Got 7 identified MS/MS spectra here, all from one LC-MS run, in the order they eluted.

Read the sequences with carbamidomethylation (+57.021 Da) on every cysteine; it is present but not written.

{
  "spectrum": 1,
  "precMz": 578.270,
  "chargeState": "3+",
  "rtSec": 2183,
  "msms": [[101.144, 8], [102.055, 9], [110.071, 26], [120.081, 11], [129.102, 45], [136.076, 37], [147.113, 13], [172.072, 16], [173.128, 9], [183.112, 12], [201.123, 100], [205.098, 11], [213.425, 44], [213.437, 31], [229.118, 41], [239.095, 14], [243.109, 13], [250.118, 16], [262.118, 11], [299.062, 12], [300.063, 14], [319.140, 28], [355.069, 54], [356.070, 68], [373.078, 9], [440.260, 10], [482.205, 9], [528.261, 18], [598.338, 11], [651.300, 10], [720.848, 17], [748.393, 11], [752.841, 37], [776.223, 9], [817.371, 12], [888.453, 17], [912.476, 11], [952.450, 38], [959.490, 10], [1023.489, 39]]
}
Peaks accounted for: 102.055 imm. E, 120.081 imm. F, 129.102 y1-H2O, 136.076 imm. Y, 147.113 y1, 201.123 a2, 229.118 b2, 319.140 internal GFN, 482.205 internal GFNY, 720.848 y14-CH4SO++, 748.393 y7, 752.841 y14++, 817.371 y15++, 888.453 y9-CH4SO, 952.450 y9, 959.490 y10-CH4SO, 1023.489 y10
Ranked matches:
1. VEGFNYAGM(ox)GNSTNKK (probable, 90%)
Modifications: oxidation on M9 | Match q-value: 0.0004

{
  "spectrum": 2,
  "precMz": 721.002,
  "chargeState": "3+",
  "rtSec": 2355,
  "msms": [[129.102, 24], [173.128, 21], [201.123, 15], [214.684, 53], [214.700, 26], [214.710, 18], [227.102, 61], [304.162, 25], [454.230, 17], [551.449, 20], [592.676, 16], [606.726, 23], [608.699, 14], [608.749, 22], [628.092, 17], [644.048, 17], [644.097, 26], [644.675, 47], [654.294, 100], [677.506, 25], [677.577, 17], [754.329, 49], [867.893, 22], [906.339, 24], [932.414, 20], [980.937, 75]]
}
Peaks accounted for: 173.128 a2, 201.123 b2, 304.162 y2, 454.230 internal PEVQ, 654.294 y18+++, 754.329 y14++, 867.893 y16++, 906.339 y8, 932.414 y17++, 980.937 y18++
Ranked matches:
1. LSPEVQSVAESKGDEADDER (probable, 90%)
Modifications: none | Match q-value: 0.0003

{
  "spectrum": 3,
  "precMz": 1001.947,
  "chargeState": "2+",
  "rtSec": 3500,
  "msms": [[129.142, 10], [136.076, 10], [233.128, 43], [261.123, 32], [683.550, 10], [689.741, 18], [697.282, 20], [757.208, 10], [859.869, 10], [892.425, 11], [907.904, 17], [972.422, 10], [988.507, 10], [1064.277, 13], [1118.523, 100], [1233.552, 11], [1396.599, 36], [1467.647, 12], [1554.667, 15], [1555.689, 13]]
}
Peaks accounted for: 136.076 imm. Y, 233.128 internal PY-CO, 261.123 internal PY, 697.282 internal PYSAYD, 892.425 y7, 907.904 y15++, 1118.523 y9, 1233.552 y10, 1396.599 y11, 1467.647 y12, 1554.667 y13
Ranked matches:
1. STPYSAYDPETYTGHWK (probable, 90%)
Modifications: none | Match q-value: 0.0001

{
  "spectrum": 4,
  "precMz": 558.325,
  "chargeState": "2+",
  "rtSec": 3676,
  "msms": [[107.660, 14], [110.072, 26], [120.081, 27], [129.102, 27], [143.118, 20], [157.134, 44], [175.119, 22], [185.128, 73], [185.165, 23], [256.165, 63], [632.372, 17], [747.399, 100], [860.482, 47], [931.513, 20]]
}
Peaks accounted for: 110.072 imm. H, 157.134 internal AI-CO, 175.119 y1, 185.128 internal AI, 256.165 b3, 747.399 y6, 860.482 y7
Ranked matches:
1. AAIIHQHLGR (probable, 85%)
2. AIAIHQHLGR (outside chance, 5%)
Modifications: none | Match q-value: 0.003

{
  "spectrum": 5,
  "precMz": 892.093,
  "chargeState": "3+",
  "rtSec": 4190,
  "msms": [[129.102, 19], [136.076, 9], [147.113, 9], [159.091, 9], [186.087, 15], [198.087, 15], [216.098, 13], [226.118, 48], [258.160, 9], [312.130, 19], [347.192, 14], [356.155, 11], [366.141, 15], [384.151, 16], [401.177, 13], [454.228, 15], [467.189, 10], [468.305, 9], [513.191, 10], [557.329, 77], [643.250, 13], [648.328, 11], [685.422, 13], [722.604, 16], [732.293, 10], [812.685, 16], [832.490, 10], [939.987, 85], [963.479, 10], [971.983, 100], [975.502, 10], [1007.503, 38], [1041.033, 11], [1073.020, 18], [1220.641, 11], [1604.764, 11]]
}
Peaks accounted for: 129.102 y1-H2O, 136.076 imm. Y, 147.113 y1, 186.087 internal NA, 198.087 b3-H2O, 216.098 b3, 226.118 internal PQ, 312.130 b4-H2O, 347.192 y3, 384.151 b5-NH3, 401.177 b5, 454.228 internal PQID, 513.191 b6-NH3, 557.329 y5, 643.250 b7-H2O, 685.422 y6, 732.293 b8, 832.490 y7, 939.987 y16-CH4SO++, 963.479 y16-NH3++, 971.983 y16++, 975.502 y17-CH4SO++, 1007.503 y17++, 1073.020 y18++, 1604.764 y13
Ranked matches:
1. GGTNAEMAPQIDYTM(ox)M(ox)VFKPIAEK (probable, 90%)
Modifications: oxidation on M15 and oxidation on M16 | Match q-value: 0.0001

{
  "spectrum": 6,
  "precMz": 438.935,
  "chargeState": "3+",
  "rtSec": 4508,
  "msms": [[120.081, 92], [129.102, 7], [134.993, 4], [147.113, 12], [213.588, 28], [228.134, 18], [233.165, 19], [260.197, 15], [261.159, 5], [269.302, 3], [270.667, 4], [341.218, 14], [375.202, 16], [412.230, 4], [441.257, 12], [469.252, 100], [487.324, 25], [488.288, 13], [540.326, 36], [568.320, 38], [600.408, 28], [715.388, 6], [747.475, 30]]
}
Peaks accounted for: 120.081 imm. F, 129.102 y1-H2O, 147.113 y1, 228.134 internal LN, 233.165 internal FL-CO, 260.197 y2, 261.159 internal FL, 341.218 internal LNL, 375.202 internal FLN, 412.230 b4, 441.257 a5, 469.252 b5, 487.324 y4, 488.288 internal FLNL, 540.326 a6, 568.320 b6, 600.408 y5, 715.388 b7, 747.475 y6
Ranked matches:
1. RTPGGVFLNLLK (secure, 99%)
Modifications: none | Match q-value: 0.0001

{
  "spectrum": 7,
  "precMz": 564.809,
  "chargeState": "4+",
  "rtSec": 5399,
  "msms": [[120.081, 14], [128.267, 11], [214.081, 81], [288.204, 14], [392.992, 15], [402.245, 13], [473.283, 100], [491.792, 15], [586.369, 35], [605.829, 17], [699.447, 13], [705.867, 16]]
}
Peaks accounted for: 288.204 y2, 402.245 y3, 473.283 y4, 586.369 y5, 605.829 b12++, 699.447 y6, 705.867 b14++
Ranked matches:
1. RGVNADKVGIEAAEM(ox)LLANLR (probable, 90%)
Modifications: oxidation on M15 | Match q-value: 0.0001

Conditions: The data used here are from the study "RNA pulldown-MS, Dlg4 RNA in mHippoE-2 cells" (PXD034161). Biological source: Mus musculus. The study seeks RNA-binding proteins that prefer m6A-modified RNA, using a biotinylated RNA bait from a known m6A site in the Dlg4 (PSD-95) mRNA 3'-UTR. Lysates of a mouse hippocampal cell line were pulled down with m6A-RNA, unmodified A-RNA or no RNA, and the eluates were compared by proteomics. The sample: strain: mHippoE-2; material: hippocampal cell line lysate; extract: RNA pulldown, streptavidin-agarose, biotin elution. The proteins had been digested by trypsin. These spectra were measured on Q Exactive HF.